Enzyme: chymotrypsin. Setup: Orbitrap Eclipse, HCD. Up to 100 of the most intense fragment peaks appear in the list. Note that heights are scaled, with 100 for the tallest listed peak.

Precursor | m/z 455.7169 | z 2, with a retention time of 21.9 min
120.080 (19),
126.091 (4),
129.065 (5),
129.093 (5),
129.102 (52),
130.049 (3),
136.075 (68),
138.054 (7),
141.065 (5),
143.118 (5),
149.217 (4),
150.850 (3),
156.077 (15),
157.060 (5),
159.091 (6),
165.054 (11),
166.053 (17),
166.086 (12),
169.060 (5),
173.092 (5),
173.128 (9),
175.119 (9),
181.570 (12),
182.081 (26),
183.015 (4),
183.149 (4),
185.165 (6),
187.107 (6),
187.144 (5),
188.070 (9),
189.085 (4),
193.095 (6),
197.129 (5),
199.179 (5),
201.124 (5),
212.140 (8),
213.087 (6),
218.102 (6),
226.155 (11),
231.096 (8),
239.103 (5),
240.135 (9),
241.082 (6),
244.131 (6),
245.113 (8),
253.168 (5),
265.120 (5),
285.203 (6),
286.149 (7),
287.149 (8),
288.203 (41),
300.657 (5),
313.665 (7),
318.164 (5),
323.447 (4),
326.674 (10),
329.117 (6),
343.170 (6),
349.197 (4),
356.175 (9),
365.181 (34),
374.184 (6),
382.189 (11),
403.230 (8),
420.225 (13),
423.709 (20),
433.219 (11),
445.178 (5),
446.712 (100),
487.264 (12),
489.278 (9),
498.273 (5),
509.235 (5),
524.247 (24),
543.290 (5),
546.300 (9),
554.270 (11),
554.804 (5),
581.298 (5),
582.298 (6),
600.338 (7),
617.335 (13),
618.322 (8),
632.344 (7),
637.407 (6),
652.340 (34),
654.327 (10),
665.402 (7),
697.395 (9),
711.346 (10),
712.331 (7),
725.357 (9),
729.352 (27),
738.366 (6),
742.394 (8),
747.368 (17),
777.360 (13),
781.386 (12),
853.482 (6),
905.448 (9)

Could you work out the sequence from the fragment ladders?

A neutral mass of 909.419 Da follows from the precursor at m/z 455.7169 with charge 2+.

y series read C-terminus first; origin at water plus a proton (19.018):
y1 182.081: +163.063 = Y
y2 239.103: +57.022 = G
y4 524.247: +285.144 = a gap (could be E + R, or V + W, in either order)
y5 652.340: +128.093 = K
y6 781.386: +129.046 = E
From the last y ion to the intact peptide (MH+): 129.04 = E

b series, read from the N-terminus, starting from a proton (1.007):
b ion 543.290: +542.283 = a stretch that the mass alone does not identify
b ion 729.352: +186.062 = a gap (could be W, or A + D, or E + G, in either order)
Step from the last b ion to MH+ less water: 163.06 = Y

Joining the ladders at b 543.290 and y 524.247: 156.10 = R
Joining the ladders at b 543.290 and y 239.103: 129.04 = E

The match is EEKREGY (calculated mass 909.419 Da).

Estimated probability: 99%
Annotation:
m/z 446.712: p-H2O²⁺
m/z 136.075: imm Y
m/z 652.340: y5
m/z 365.181: b6²⁺
m/z 729.352: b6
m/z 182.081: y1
m/z 524.247: y4
m/z 781.386: y6
m/z 382.189: y6-H2O²⁺
m/z 711.346: b6-H2O
m/z 326.674: y5²⁺
m/z 654.327: b5-H2O
m/z 356.175: b6-H2O²⁺
m/z 231.096: a2
m/z 712.331: b6-NH3
m/z 241.082: b2-H2O
m/z 343.170: int REG
m/z 239.103: y2
m/z 543.290: b4
m/z 318.164: y5-NH3²⁺